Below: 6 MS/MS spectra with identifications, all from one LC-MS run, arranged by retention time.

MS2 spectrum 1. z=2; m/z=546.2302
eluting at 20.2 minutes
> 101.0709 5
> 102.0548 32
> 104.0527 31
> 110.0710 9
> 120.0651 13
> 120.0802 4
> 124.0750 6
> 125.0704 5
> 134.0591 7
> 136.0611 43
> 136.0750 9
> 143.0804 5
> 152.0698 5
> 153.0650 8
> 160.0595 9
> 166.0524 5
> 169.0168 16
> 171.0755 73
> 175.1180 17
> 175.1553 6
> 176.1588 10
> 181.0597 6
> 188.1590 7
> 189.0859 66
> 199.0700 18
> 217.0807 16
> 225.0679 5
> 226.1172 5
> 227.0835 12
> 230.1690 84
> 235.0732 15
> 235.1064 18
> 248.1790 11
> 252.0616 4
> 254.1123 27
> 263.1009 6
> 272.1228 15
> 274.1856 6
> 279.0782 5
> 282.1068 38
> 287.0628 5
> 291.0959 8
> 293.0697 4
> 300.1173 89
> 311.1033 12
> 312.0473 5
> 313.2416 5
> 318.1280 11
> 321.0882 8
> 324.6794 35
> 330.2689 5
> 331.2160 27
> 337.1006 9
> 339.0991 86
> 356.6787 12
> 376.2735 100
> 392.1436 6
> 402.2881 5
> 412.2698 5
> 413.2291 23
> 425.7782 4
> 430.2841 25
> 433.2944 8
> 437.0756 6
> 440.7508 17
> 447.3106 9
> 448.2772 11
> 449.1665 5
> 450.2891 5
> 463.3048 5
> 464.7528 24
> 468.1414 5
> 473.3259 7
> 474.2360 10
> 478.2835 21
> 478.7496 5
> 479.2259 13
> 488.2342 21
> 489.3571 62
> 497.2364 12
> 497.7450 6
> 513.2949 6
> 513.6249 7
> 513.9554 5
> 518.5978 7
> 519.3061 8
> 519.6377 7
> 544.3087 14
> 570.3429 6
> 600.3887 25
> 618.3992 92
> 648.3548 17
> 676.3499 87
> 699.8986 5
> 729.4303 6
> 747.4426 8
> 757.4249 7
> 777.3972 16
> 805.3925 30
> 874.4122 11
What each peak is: y1 (120.0651), y2 (287.0628), b1 (331.2160), b2 (430.2841), b4 (676.3499), b5 (805.3925), y1-H2O (102.0548), y2-H3PO4 (189.0859), y3-H3PO4 (318.1280), y4-H3PO4 (449.1665), b2-H2O (412.2698), b6-H3PO4 (874.4122), a2 (402.2881), a4 (648.3548), a5 (777.3972), prec-H3PO4²⁺ (497.2364), M immonium (104.0527), intact tag (230.1690)
Proposed sequence: [TMT6plex]-TVDMES[Phospho]T
Chance of being right: 0.90
Other possibilities: [TMT6plex]-TVDMEST[Phospho] (prob. 0.10)
PTMs: a TMT 6/10/11-plex tag on the N-terminus and phosphorylation on S6; Theoretical neutral mass: 1090.4456 Da; Precursor mass error: +0.2 ppm; Cleavage: one end was not made by the enzyme

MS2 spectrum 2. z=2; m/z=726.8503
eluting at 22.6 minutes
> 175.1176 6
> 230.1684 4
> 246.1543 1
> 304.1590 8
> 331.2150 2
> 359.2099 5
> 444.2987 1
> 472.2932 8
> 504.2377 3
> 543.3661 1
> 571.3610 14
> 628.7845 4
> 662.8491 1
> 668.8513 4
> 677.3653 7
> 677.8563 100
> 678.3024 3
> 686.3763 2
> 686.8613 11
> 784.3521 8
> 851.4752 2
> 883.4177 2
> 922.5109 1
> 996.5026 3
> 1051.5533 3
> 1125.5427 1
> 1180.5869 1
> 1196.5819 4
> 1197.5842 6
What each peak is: y1 (175.1176), y2 (304.1590), y4 (504.2377), b1 (359.2099), b2 (472.2932), b3 (571.3610), y7-H3PO4 (784.3521), y8-H3PO4 (883.4177), y9-H3PO4 (996.5026), b6-H3PO4 (851.4752), b7-H3PO4 (922.5109), b8-H3PO4 (1051.5533), b9-H3PO4 (1180.5869), a1 (331.2150), a2 (444.2987), a3 (543.3661), prec-H3PO4²⁺ (677.8563), intact tag (230.1684)
Proposed sequence: [TMT6plex]-EIVPNS[Phospho]AEER
Chance of being right: 0.99
PTMs: a TMT 6/10/11-plex tag on the N-terminus and phosphorylation on S6; Theoretical neutral mass: 1451.6860 Da; Precursor mass error: +0.0 ppm; Cleavage: one end was not made by the enzyme

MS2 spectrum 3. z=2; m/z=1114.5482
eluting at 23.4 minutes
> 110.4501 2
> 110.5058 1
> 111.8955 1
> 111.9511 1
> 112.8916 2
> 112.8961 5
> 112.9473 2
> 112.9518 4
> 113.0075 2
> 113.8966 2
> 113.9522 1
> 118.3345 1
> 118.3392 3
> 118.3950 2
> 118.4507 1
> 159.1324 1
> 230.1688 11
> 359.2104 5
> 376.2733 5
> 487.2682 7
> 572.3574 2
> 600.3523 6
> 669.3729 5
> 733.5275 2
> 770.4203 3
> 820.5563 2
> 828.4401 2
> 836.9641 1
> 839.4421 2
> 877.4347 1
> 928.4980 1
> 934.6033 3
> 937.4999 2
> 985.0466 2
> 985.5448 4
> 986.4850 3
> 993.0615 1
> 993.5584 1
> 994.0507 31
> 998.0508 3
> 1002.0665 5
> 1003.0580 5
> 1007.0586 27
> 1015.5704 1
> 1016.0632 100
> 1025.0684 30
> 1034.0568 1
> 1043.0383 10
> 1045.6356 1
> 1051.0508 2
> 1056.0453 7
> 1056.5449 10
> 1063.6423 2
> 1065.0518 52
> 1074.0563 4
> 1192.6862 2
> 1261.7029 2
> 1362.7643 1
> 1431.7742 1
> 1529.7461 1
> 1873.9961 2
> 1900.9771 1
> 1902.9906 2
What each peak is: y1 (376.2733), y2 (733.5275), y3 (820.5563), y4 (934.6033), y5 (1063.6423), y6 (1192.6862), b1 (359.2104), b2 (487.2682), b3 (600.3523), y5-H2O (1045.6356), y7-H3PO4 (1261.7029), y8-H3PO4 (1362.7643), y9-H3PO4 (1529.7461), b4-H3PO4 (669.3729), b5-H3PO4 (770.4203), a3 (572.3574), prec-H3PO4²⁺ (1065.0518), intact tag (230.1688)
Proposed sequence: [TMT6plex]-EQLS[Phospho]TS[Phospho]EENSK[TMT6plex]K[TMT6plex] as its M+1 isotope
Chance of being right: 0.90
Other possibilities: [TMT6plex]-EQLST[Phospho]S[Phospho]EENSK[TMT6plex]K[TMT6plex] as its M+1 isotope (prob. 0.05)
PTMs: a TMT 6/10/11-plex tag on the N-terminus, phosphorylation on S4, phosphorylation on S6, a TMT 6/10/11-plex tag on K11 and a TMT 6/10/11-plex tag on K12; Theoretical neutral mass: 2226.0791 Da

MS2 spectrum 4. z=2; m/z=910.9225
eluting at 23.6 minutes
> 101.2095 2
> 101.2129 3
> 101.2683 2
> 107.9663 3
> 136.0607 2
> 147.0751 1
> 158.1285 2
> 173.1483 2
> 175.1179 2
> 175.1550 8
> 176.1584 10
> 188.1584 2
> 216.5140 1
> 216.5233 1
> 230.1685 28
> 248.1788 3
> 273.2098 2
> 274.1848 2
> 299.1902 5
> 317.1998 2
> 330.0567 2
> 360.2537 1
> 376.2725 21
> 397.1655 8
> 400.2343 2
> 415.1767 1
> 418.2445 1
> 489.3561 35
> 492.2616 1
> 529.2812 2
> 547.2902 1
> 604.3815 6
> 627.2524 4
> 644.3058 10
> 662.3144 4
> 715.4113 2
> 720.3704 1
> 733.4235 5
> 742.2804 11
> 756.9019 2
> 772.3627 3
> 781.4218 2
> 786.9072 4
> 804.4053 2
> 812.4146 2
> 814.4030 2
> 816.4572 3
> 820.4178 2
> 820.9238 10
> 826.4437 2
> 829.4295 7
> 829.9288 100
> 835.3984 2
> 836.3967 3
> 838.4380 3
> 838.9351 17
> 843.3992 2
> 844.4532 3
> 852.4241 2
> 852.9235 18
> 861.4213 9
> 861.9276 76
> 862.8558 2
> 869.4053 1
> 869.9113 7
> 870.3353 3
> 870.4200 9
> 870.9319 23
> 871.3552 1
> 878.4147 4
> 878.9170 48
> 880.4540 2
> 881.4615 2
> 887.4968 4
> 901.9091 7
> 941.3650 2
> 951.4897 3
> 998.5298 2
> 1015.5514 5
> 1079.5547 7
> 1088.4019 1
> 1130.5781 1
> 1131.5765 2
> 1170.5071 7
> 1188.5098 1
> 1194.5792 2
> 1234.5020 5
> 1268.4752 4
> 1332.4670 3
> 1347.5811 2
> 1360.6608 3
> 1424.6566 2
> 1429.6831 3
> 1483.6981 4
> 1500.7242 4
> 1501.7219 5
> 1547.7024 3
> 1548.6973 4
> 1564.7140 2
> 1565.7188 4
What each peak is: y1 (376.2725), y2 (489.3561), y3 (604.3815), y4 (733.4235), y5 (880.4540), y6 (951.4897), y7 (1079.5547), y8 (1194.5792), y9²⁺ (662.3144), y10 (1424.6566), b1 (397.1655), b3 (627.2524), b4 (742.2804), b5 (870.3353), b6 (941.3650), b7 (1088.4019), b9 (1332.4670), y4-H2O (715.4113), y5-CH4SO (816.4572), y6-CH4SO (887.4968), y7-CH4SO (1015.5514), y8-CH4SO (1130.5781), y10-CH4SO (1360.6608), b2-H3PO4 (400.2343), b3-H3PO4 (529.2812), b4-H3PO4 (644.3058), b5-H3PO4 (772.3627), b6-H3PO4 (843.3992), b9-H3PO4 (1234.5020), b9-CH4SO (1268.4752), b10-H3PO4 (1347.5811), prec-H3PO4²⁺ (861.9276), prec-CH4SO²⁺ (878.9170), prec-H2O²⁺ (901.9091), intact tag (230.1685), y8-CH4SO isotope (1131.5765)
Proposed sequence: [TMT6plex]-S[Phospho]TEDQAM[Oxidation]EDIK[TMT6plex]
Chance of being right: 0.95
PTMs: a TMT 6/10/11-plex tag on the N-terminus, phosphorylation on S1, oxidation on M7 and a TMT 6/10/11-plex tag on K11; Theoretical neutral mass: 1819.8317 Da; Precursor mass error: -0.7 ppm; Cleavage: one end was not made by the enzyme

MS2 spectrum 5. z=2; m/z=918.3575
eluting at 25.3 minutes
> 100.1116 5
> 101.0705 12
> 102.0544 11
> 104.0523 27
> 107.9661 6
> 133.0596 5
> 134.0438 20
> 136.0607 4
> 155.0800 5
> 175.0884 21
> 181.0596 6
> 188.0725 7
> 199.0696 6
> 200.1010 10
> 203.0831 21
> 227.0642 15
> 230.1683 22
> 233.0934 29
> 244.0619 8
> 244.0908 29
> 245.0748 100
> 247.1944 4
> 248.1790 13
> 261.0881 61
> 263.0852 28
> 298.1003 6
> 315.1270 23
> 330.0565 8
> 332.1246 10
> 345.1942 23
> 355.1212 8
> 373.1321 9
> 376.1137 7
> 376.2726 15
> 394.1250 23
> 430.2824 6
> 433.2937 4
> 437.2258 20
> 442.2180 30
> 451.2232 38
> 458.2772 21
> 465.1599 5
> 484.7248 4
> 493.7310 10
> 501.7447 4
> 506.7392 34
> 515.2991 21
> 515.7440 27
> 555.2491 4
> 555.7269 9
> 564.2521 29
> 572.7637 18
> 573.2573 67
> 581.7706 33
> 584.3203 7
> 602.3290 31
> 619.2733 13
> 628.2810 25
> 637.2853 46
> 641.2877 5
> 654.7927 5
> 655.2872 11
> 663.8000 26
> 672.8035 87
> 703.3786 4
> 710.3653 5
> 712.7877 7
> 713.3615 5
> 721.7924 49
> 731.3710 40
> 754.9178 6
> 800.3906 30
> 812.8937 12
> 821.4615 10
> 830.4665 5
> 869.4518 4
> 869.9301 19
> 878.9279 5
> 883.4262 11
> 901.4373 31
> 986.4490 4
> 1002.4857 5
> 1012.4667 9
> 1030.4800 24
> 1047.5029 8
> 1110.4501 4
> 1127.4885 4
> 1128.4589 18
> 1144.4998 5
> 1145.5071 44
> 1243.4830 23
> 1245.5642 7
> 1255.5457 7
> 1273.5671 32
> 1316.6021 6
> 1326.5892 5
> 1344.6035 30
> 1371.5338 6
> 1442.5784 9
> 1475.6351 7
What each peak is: y1 (134.0438), y2 (263.0852), y3 (394.1250), y4 (465.1599), b1 (345.1942), b2 (458.2772), b3 (515.2991), b4 (602.3290), b5 (731.3710), b8 (1128.4589), b9 (1243.4830), b10 (1371.5338), b11 (1442.5784), y2-H2O (245.0748), y3-H2O (376.1137), b4-H2O (584.3203), b5-H2O (713.3615), b6-H3PO4 (800.3906), b7-H3PO4 (901.4373), b8-H3PO4 (1030.4800), b8-H2O (1110.4501), b9-H3PO4 (1145.5071), b10-H3PO4 (1273.5671), b11-H3PO4 (1344.6035), b12-H3PO4 (1475.6351), a2 (430.2824), a5 (703.3786), internal DQA (315.1270), internal AME (332.1246), internal EDQ-H2O (355.1212), internal EDQ (373.1321), Q immonium (101.0705), E immonium (102.0544), M immonium (104.0523), intact tag (230.1683)
Proposed sequence: [TMT6plex]-DIGSES[Phospho]TEDQAMED
Chance of being right: 0.90
Other possibilities: [TMT6plex]-DIGSEST[Phospho]EDQAMED (prob. 0.05)
PTMs: a TMT 6/10/11-plex tag on the N-terminus and phosphorylation on S6; Theoretical neutral mass: 1834.7019 Da; Precursor mass error: -0.8 ppm; Cleavage: one end was not made by the enzyme

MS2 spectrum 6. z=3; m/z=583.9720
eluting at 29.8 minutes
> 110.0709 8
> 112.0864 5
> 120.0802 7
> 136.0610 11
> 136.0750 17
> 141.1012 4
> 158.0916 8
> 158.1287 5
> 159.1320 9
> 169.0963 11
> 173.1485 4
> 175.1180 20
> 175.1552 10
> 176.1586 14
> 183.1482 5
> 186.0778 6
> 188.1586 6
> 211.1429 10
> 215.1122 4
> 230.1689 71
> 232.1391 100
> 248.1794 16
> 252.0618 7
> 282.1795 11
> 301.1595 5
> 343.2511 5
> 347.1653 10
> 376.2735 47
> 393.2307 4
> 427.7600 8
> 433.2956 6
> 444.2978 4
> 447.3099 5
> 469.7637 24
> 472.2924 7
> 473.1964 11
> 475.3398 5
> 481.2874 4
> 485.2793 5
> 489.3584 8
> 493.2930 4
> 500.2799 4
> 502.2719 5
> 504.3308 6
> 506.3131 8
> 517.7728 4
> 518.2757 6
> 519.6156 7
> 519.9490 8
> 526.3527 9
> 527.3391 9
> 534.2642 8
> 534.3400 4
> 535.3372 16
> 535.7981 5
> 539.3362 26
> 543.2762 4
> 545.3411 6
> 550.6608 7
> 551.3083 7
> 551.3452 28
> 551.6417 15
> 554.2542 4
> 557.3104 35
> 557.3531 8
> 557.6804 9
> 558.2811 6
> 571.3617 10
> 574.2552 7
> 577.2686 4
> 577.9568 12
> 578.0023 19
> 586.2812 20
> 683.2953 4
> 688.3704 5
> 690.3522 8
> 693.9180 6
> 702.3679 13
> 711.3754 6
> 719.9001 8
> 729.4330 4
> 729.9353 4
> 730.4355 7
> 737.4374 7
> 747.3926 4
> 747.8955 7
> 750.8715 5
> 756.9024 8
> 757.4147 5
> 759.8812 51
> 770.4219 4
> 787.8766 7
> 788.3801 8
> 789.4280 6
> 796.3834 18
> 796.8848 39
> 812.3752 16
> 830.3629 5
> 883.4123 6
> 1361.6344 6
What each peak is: y1 (175.1180), y2 (232.1391), y3 (347.1653), y6²⁺ (469.7637), b1 (473.1964), b2 (586.2812), b4 (812.3752), b5 (883.4123), b7²⁺ (702.3679), b8²⁺ (759.8812), y1-NH3 (158.0916), y2-NH3 (215.1122), b8-H2O²⁺ (750.8715), a2 (558.2811), prec-H3PO4³⁺ (551.3083), R-NH3 immonium (112.0864), Y immonium (136.0750), intact tag (230.1689)
Proposed sequence: [TMT6plex]-Y[Phospho]LPEAYK[TMT6plex]N[Deamidated]GR
Chance of being right: 0.90
PTMs: a TMT 6/10/11-plex tag on the N-terminus, phosphorylation on Y1, a TMT 6/10/11-plex tag on K7 and deamidation on N8; Theoretical neutral mass: 1748.8904 Da; Precursor mass error: +2.1 ppm

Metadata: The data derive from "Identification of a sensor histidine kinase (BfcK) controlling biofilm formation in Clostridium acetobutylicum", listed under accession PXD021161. The sample was obtained from Clostridium acetobutylicum. The protease here was trypsin. Spectra from Q Exactive, fragmentation method HCD.